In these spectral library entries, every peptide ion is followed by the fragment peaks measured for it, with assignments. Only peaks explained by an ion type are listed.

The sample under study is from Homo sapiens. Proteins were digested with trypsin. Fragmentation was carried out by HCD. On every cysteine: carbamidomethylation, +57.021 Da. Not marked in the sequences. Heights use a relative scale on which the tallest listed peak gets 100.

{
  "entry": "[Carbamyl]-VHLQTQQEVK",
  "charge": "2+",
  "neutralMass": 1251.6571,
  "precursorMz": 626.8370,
  "peak_list": [[1007.487, 7, "b8"], [973.533, 47, "y8"], [878.453, 7, "b7"], [860.447, 29, "y7"], [843.423, 19, "y7-NH3"], [750.393, 6, "b6"], [732.386, 24, "y6"], [622.332, 5, "b5"], [555.799, 41, "y9²⁺"], [521.283, 11, "b4"], [503.285, 8, "y4"], [487.212, 5, "internal-TQQE"], [393.224, 13, "b3"], [358.172, 6, "internal-QTQ"], [280.140, 65, "b2"], [258.109, 8, "internal-QE"], [252.147, 5, "a2"], [251.150, 18, "internal-HL"], [246.181, 24, "y2"], [240.098, 6, "internal-QE-H2O"], [230.113, 8, "internal-QT"], [223.156, 14, "internal-HL-CO"], [147.113, 41, "y1"], [130.087, 27, "y1-NH3"], [129.103, 57, "y1-H2O"], [115.087, 6, "a1"], [110.072, 100, "Imm-H"], [102.055, 14, "Imm-E"], [101.071, 13, "Imm-Q"]]
}
How sure: 99%

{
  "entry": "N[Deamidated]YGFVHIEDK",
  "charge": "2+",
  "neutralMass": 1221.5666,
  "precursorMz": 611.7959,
  "peak_list": [[961.448, 5, "b8"], [944.491, 58, "y8"], [887.469, 12, "y7"], [832.406, 5, "b7"], [740.399, 27, "y6"], [719.316, 8, "b6"], [691.328, 4, "a6"], [641.330, 35, "y5"], [623.324, 5, "y5-H2O"], [504.271, 19, "y4"], [495.222, 7, "internal-HIED"], [483.189, 7, "b4"], [472.750, 16, "y8²⁺"], [455.197, 5, "a4"], [444.241, 5, "y7²⁺"], [441.229, 9, "internal-GFVH"], [391.185, 11, "y3"], [380.196, 3, "internal-HIE"], [373.173, 10, "y3-H2O"], [362.184, 3, "internal-HIE-H2O"], [350.221, 4, "internal-VHI"], [336.121, 29, "b3"], [321.168, 3, "y5²⁺"], [279.100, 19, "b2"], [262.142, 16, "y2"], [251.151, 6, "internal-HI"], [251.105, 100, "a2"], [237.136, 4, "internal-VH"], [223.156, 3, "internal-HI-CO"], [147.114, 12, "y1"], [136.077, 21, "Imm-Y"], [130.087, 6, "y1-NH3"], [129.103, 10, "y1-H2O"], [120.082, 13, "Imm-F"], [110.073, 7, "Imm-H"]]
}
How sure: 99%